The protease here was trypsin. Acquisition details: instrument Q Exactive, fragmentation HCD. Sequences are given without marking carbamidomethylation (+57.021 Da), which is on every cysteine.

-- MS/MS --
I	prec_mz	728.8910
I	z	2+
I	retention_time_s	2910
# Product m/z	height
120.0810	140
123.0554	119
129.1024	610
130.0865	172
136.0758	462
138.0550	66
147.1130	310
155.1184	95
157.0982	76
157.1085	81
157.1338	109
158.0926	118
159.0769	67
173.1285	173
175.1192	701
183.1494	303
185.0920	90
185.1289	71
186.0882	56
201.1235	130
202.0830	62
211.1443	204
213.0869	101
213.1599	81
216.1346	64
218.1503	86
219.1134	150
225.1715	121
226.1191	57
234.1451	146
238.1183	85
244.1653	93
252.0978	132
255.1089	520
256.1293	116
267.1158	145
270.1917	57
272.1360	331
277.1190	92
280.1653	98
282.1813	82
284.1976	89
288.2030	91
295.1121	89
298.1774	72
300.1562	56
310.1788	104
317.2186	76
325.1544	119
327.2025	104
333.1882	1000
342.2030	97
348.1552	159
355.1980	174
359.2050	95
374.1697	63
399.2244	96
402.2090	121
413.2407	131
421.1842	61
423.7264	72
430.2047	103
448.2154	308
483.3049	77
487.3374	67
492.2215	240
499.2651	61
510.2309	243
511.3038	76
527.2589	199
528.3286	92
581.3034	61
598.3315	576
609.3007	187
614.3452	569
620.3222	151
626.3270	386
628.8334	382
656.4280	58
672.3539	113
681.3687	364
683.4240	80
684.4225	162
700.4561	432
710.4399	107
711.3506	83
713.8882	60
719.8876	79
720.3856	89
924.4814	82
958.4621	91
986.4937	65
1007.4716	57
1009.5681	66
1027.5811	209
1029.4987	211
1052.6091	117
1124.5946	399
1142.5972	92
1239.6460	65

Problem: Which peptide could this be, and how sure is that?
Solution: LSPLAEELRDSAR, very strong

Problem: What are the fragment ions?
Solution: y_1-18 157.1085 | y_1-17 158.0926 | a_2 173.1285 | y_1 175.1192 | b_2 201.1235 | b_3-18 280.1653 | internal PLA 282.1813 | b_3 298.1774 | y_3 333.1882 | y_6^2+ 359.2050 | y_7^2+ 423.7264 | y_4-18 430.2047 | y_4 448.2154 | y_11-17^2+ 620.3222 | y_11^2+ 628.8334 | y_12^2+ 672.3539 | prec-18^2+ 719.8876 | prec-17^2+ 720.3856 | y_8-17 958.4621 | b_9 1009.5681 | y_9-17 1029.4987 | b_10 1124.5946

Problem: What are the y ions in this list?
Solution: y1, y3, y4, y6, y7, y11 and y12.

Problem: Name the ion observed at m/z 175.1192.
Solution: That's y_1 at m/z 175.1192, in other words the last residue (R), charge 1+.